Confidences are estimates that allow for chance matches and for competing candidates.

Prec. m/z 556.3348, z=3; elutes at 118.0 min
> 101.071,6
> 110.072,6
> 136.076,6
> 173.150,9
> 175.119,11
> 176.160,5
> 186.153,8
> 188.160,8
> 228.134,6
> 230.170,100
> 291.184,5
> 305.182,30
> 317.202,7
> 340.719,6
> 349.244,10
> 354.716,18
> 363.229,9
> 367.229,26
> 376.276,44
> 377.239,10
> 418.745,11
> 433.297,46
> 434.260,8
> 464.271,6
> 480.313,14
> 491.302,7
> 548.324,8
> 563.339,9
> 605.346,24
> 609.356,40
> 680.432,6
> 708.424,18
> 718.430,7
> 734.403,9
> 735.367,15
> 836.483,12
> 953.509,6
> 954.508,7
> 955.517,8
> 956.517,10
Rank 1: [TMT6plex]-HIEVQIIGDGK[TMT6plex] [99%]
Modified residues: a TMT 6/10/11-plex tag on the N-terminus and a TMT 6/10/11-plex tag on K11 | Error: +0.4 ppm | Backbone bonds with an ion: 10 of 10 | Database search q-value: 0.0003 | Measured neutral mass: 1665.983 Da | Order taken from the database: none
Explained peaks: 376.276 (y1) | 433.297 (y2) | 548.324 (y3) | 605.346 (y4) | 718.430 (y5) | 434.260 (y10(3+)) | 367.229 (b1) | 480.313 (b2) | 609.356 (b3) | 305.182 (b3(2+)) | 708.424 (b4) | 354.716 (b4(2+)) | 836.483 (b5) | 418.745 (b5(2+)) | 680.432 (a4) | 228.134 (int. VQ) | 101.071 (Q immonium) | 110.072 (H immonium) | 230.170 (intact tag)

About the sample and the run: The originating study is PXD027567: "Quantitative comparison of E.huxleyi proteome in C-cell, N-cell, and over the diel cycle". Derived from Emiliania huxleyi. Proteins were digested with trypsin. Spectra were recorded on Q Exactive HF using HCD fragmentation.